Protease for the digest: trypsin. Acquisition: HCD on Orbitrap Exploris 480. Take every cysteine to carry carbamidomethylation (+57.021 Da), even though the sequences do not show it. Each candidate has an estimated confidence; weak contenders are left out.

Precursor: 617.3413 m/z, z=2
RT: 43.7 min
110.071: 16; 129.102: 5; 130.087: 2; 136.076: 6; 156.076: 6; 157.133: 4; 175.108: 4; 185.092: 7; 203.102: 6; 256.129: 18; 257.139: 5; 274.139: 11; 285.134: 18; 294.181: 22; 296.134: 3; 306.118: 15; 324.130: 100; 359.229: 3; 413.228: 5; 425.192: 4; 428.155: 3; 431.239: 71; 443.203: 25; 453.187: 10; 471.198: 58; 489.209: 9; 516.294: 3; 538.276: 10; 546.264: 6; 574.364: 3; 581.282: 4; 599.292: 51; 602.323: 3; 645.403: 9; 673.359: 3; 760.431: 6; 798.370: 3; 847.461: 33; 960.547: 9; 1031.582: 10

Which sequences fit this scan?
1. TTAISDAGLTKR	99%

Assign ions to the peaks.
a2 (175.108); b2-H2O (185.092); b2 (203.102); b3-H2O (256.129); b3 (274.139); y10^2 (516.294); y5 (574.364); y6 (645.403); y7 (760.431); y8 (847.461); y9 (960.547); y10 (1031.582)

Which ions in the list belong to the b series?
b2 and b3.

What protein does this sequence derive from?
Replication partitioning protein (repAp9, Q1M8W1, Rhizobium johnstonii), residues 347 to 358; it is shared, with other genes numbering 1.